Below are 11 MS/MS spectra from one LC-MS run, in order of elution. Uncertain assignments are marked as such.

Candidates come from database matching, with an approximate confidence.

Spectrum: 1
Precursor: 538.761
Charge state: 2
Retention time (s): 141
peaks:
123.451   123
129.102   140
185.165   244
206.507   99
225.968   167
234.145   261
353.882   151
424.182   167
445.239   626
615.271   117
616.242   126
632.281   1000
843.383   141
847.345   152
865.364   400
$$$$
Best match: RIC(cam)SDPNSK
Confidence: 65%
Matched peaks:
m/z 234.145: y(2) +SK
m/z 445.239: y(4) +PN
m/z 632.281: b(5)
m/z 843.383: b(7) +PN
m/z 129.102: y(1)-H2O

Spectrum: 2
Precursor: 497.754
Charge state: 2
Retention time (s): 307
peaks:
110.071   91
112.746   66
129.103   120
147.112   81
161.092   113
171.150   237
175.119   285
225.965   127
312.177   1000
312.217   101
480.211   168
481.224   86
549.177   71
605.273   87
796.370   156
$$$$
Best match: no confident match

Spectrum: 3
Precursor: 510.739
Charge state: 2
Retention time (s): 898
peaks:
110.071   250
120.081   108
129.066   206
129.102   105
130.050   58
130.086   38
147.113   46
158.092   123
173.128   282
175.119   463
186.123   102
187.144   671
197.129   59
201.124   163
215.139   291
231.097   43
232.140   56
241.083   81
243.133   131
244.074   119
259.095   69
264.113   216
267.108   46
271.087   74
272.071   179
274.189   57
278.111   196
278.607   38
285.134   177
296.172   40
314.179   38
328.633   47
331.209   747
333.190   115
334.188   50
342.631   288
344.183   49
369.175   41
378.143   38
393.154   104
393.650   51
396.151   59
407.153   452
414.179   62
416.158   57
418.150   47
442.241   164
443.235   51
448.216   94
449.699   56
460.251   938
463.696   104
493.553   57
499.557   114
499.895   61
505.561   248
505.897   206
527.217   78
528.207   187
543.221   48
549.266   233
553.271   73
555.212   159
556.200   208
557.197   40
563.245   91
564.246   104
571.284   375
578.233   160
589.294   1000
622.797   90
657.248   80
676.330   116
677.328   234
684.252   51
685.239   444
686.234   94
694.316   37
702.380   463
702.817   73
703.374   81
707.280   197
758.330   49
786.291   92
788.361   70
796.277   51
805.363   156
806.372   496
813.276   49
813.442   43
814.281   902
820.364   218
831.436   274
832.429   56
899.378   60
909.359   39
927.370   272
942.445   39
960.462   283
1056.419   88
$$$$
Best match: SLLEAC(cam)DGR
Confidence: 55%
Matched peaks:
m/z 175.119: y(1) +R
m/z 232.140: y(2) +G
m/z 578.233: y(5) +AC(cam)D
m/z 707.280: y(6) +E
m/z 820.364: y(7) +L
m/z 201.124: b(2) +SL
m/z 158.092: y(1)-NH3
m/z 173.128: a(2)
Apparently also in the isolation window: QC(cam)FHEELEEGVR, charge 3, m/z 511.56; its peaks: y(2) 274.189, y(3) 331.209, y(4) 460.251, y(5) 589.294, y(6) 702.380, y(8) 960.462

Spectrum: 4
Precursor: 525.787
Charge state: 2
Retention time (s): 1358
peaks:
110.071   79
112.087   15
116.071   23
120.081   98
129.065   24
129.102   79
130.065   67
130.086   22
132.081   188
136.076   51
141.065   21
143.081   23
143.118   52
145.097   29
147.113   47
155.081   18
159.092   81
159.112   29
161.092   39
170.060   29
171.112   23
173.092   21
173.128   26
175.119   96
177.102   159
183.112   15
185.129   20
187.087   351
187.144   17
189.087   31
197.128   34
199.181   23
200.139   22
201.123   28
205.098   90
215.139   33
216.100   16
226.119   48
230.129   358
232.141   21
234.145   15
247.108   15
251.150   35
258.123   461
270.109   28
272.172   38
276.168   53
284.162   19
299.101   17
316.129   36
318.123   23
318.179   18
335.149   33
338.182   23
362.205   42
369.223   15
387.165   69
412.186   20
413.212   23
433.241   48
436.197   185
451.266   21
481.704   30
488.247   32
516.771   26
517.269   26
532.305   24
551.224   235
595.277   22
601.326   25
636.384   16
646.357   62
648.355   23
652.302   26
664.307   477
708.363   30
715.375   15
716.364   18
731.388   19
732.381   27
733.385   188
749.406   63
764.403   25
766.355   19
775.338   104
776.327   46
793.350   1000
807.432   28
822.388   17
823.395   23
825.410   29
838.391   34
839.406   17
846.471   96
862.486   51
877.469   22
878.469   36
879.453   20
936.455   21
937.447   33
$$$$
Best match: GFLSNVASQK
Confidence: 90%
Chemical formula: C46H75N13O15
Order not shown by the fragments: G1-F2, S8-Q9
Matched peaks:
m/z 147.113: y(1) +K
m/z 362.205: y(3) +SQ
m/z 433.241: y(4) +A
m/z 532.305: y(5) +V
m/z 646.357: y(6) +N
m/z 733.385: y(7) +S
m/z 846.471: y(8) +L
m/z 205.098: b(2) +GF
m/z 318.179: b(3) +L
m/z 129.102: y(1)-H2O
m/z 130.086: y(1)-NH3
m/z 715.375: y(7)-H2O
m/z 716.364: y(7)-NH3
m/z 187.087: b(2)-H2O
m/z 177.102: a(2)
m/z 516.771: prec-H2O++
m/z 517.269: prec-NH3++
m/z 120.081: imm. F
Apparently also in the isolation window: AWELDTC(cam)R, charge 2, m/z 525.74; its peaks: y(1) 175.119, b(2) 258.123, y(2) 335.149, b(3) 387.165, y(3) 436.197, y(4) 551.224, y(5) 664.307, y(6) 793.350

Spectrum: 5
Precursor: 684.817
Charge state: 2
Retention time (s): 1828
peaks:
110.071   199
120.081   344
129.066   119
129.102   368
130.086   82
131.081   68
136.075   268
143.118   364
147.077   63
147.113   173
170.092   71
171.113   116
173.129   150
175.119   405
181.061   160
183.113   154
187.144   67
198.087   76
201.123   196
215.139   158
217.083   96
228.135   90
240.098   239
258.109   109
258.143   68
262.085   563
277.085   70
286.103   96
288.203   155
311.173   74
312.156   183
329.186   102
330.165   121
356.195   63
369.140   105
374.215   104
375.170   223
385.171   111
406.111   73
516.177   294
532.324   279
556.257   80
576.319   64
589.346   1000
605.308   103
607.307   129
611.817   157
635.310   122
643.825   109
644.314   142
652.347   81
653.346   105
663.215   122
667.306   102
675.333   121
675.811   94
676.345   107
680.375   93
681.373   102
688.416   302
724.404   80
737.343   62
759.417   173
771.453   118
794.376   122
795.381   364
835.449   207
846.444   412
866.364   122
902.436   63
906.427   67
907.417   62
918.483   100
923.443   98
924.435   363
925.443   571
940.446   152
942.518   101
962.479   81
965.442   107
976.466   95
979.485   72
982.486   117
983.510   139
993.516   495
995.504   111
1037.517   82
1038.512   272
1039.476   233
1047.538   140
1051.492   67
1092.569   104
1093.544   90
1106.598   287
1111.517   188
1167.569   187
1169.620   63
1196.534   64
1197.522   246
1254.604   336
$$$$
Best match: EQEM(ox)M(ox)VGPFLR
Confidence: 98%
Chemical formula: C58H93N15O19S2
Order not shown by the fragments: E1-Q2, P8-F9
Matched peaks:
m/z 175.119: y(1) +R
m/z 288.203: y(2) +L
m/z 532.324: y(4) +PF
m/z 589.346: y(5) +G
m/z 688.416: y(6) +V
m/z 835.449: y(7) +M(ox)
m/z 982.486: y(8) +M(ox)
m/z 1111.517: y(9) +E
m/z 258.109: b(2) +EQ
m/z 771.453: y(7)-CH4SO
m/z 918.483: y(8)-CH4SO
m/z 240.098: b(2)-H2O
m/z 369.140: b(3)-H2O
m/z 516.177: b(4)-H2O
m/z 663.215: b(5)-H2O
m/z 675.811: prec-H2O++
m/z 120.081: imm. F

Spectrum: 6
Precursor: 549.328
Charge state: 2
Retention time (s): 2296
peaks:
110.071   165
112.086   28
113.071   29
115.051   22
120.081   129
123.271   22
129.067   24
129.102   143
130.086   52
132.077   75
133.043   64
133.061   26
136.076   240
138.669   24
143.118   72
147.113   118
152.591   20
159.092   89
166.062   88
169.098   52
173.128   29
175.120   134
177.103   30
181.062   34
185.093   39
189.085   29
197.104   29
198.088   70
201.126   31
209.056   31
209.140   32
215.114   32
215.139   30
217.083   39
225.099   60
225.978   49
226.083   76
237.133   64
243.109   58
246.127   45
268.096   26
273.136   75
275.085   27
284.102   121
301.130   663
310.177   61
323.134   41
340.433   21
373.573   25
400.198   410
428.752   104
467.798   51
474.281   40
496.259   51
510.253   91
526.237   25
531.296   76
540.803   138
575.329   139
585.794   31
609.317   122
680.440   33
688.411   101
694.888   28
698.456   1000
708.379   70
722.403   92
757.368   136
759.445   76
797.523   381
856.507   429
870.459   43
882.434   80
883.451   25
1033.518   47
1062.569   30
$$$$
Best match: YHVPLLLSR
Confidence: 60%
Matched peaks:
m/z 175.120: y(1) +R
m/z 698.456: y(6)
m/z 797.523: y(7) +V
m/z 467.798: y(8)++ +H
m/z 301.130: b(2) +YH
m/z 400.198: b(3) +V
m/z 680.440: y(6)-H2O
m/z 273.136: a(2)
m/z 209.140: internal-HV-CO
m/z 237.133: internal-HV
m/z 110.071: imm. H
m/z 112.086: imm. R-NH3
m/z 136.076: imm. Y

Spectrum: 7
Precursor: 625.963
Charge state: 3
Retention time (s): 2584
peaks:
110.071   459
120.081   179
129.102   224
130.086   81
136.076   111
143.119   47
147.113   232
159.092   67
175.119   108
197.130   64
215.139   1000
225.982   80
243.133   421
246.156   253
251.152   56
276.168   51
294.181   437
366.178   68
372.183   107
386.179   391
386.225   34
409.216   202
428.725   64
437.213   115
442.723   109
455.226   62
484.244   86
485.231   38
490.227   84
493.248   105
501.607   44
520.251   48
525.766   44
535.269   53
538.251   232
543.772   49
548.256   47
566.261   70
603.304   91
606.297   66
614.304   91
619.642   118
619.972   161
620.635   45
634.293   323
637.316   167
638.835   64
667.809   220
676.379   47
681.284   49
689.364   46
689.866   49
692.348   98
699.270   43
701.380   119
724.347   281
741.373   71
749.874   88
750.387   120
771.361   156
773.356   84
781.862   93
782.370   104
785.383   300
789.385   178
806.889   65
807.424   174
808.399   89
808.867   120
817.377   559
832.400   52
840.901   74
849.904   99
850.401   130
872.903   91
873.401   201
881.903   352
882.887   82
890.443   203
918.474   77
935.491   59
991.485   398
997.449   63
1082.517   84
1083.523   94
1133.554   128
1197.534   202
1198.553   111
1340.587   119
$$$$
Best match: none found

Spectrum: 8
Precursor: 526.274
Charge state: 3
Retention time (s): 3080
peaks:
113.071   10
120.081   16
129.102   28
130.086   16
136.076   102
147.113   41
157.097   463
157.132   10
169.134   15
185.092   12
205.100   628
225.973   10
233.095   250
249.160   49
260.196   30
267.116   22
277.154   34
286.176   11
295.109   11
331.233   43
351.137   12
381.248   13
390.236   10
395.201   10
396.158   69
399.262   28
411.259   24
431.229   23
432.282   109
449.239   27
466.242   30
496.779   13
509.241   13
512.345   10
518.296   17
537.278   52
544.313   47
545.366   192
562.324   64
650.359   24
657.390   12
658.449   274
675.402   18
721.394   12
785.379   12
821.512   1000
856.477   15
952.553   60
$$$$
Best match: no confident match

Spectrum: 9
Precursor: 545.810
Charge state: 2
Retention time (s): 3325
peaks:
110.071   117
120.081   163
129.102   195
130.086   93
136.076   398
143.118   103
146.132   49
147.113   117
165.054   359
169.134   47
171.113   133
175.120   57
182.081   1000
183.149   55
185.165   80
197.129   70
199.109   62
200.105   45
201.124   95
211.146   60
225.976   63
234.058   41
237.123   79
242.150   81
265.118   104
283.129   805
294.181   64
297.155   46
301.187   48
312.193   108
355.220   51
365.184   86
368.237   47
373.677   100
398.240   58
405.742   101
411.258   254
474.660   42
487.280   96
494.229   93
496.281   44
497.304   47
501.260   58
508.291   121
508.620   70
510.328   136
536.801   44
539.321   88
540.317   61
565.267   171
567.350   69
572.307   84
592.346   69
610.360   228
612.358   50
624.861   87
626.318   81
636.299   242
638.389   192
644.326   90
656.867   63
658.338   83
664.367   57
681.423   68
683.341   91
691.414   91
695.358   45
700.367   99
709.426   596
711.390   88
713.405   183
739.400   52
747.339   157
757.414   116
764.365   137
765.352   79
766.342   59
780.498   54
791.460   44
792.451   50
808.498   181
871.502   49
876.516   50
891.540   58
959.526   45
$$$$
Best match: no peptide assigned
Part of the spectrum fits: VAGSVTELIQAAEAM(ox)K, charge 3, m/z 545.29; its peaks: y(1) 147.113, b(2) 171.113, y(3) 365.184, y(4) 494.229, y(5) 565.267, y(6) 636.299, b(7) 644.326, b(8) 757.414, y(7) 764.365

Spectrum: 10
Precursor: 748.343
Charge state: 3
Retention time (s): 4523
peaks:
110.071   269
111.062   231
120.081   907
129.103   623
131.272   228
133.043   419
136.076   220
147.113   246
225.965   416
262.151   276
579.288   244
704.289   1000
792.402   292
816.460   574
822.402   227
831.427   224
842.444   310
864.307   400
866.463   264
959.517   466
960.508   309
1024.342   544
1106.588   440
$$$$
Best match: KLFDQVLDFLC(cam)C(cam)PDDDSR
Confidence: 90%
Chemical formula: C96H147N25O33S2
Order not shown by the fragments: K1-D8, P13-D16, S17-R18
Matched peaks:
m/z 262.151: y(2) +SR
m/z 704.289: y(6)
m/z 864.307: y(7) +C(cam)
m/z 1024.342: y(8) +C(cam)
m/z 959.517: b(8)
m/z 1106.588: b(9) +F
m/z 120.081: imm. F
m/z 133.043: imm. C(cam)

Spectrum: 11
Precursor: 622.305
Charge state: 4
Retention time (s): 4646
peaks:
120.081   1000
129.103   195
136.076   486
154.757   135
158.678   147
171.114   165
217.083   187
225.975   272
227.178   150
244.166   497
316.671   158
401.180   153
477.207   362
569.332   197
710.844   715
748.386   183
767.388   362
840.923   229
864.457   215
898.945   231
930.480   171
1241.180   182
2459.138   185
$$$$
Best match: QGYQLTDFLDDFISHHPDIPK
Confidence: 90%
Chemical formula: C114H164N28O35
Order not shown by the fragments: Q1-Q4, L5-D7, D10-I13, S14-H16, P17-I19, P20-K21
Matched peaks:
m/z 244.166: y(2) +PK
m/z 569.332: y(5) +PDI
m/z 930.480: y(8) +SHH
m/z 710.844: y(12)++
m/z 767.388: y(13)++ +L
m/z 840.923: y(14)++ +F
m/z 477.207: b(4)
m/z 129.103: y(1)-H2O
m/z 217.083: internal-TD
m/z 120.081: imm. F
m/z 136.076: imm. Y

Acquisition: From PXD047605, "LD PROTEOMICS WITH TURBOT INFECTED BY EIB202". The biological material was derived from Scophthalmus maximus. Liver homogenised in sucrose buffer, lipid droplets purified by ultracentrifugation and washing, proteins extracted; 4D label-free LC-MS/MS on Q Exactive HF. Sample details: material: liver lipid droplets; time: 48 hours post-injection; treatment: PBS injection (control). Digestion enzyme: trypsin. How were the spectra acquired? On Q Exactive HF, using HCD.